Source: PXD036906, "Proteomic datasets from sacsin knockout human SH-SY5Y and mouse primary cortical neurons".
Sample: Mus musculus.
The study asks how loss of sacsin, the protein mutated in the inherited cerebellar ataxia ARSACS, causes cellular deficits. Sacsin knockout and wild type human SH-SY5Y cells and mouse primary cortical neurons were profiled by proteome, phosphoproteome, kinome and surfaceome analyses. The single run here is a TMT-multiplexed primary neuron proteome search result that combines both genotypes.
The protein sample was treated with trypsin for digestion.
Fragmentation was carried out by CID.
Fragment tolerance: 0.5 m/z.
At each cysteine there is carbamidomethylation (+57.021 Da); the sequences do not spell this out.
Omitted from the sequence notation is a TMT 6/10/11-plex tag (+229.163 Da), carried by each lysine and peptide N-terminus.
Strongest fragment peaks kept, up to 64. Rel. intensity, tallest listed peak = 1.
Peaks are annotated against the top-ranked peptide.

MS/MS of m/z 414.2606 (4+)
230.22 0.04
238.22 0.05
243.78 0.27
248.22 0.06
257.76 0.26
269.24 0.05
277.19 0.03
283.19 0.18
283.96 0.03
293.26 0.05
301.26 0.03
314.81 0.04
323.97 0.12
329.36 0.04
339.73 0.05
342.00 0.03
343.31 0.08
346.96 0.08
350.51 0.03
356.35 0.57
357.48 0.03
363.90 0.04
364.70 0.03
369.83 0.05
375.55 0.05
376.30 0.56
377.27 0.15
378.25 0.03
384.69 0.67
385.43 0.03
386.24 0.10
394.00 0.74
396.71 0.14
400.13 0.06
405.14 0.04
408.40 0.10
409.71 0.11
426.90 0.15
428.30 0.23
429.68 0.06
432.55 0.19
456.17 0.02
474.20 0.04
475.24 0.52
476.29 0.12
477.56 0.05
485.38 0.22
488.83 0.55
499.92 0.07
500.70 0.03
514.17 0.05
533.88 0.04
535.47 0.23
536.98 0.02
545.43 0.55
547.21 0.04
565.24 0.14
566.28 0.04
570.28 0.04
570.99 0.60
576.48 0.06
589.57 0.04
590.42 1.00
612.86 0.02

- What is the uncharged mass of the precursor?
  The neutral mass is 1653.013 Da, from (m/z − 1.00728) × 4.

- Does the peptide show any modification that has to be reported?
  No, none to report.

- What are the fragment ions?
  376.30 y(1), 475.24 y(2), 343.31 y(4)^2, 535.47 y(7)^2, 570.99 y(8)^2, 257.76 b(2)^2, 485.38 b(6)^2, 356.35 b(7)^3, 590.42 b(8)^2, 394.00 b(8)^3, 426.90 y(9)^3 or b(9)^3, 476.29 y(2) 13C

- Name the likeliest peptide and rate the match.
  {"FHADRIPIVK": "99%"}

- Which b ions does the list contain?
  b2, b6, b7 and b8.